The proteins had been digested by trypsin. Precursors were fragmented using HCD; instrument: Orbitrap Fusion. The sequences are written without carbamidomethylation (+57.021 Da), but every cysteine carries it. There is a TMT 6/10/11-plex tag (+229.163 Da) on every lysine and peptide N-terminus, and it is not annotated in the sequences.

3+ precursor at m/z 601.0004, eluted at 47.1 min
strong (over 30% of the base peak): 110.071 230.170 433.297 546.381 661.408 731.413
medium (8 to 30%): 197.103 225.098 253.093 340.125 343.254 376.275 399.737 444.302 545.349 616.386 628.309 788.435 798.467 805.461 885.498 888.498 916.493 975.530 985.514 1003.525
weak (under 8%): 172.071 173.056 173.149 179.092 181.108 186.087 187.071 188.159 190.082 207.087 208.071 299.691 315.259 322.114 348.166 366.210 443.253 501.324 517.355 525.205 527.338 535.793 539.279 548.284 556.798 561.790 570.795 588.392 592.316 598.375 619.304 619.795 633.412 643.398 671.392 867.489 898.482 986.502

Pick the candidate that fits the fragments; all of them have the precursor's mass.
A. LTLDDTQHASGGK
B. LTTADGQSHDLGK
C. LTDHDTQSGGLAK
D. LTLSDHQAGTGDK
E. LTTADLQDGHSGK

B: LTTADGQSHDLGK. Ion matches (b and y): 5 for A, 19 for B, 3 for C, 3 for D and 8 for E.

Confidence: confident, 99%
Peak labels: 110.071 is immonium H | 661.408 is y4 | 546.381 is y3 | 433.297 is y2 | 731.413 is b5 | 230.170 is intact tag | 916.493 is b7 | 788.435 is b6 | 1003.525 is b8 | 616.386 is b4 | 628.309 is b10++ | 545.349 is b3 | 253.093 is internal HD | 888.498 is a7 | 376.275 is y1 | 343.254 is b1 | 399.737 is y5++ | 225.098 is internal SH | 798.467 is y5 | 985.514 is b8-H2O | 444.302 is b2 | 340.125 is internal SHD | 885.498 is y6 | 197.103 is internal SH-CO | 975.530 is a8 | 315.259 is a1 | 527.338 is b3-H2O | 186.087 is internal GQ | 535.793 is y8++ | 619.304 is b10-H2O++ | 443.253 is y6++ | 619.795 is b10-NH3++ | 207.087 is internal SH-H2O | 173.056 is internal DG | 588.392 is a4 | 986.502 is b8-NH3 | 598.375 is b4-H2O | 322.114 is internal SHD-H2O | 643.398 is y4-H2O | 867.489 is y6-H2O | 898.482 is b7-H2O | 187.071 is internal AD | 517.355 is a3 | 570.795 is b9++ | 561.790 is b9-H2O++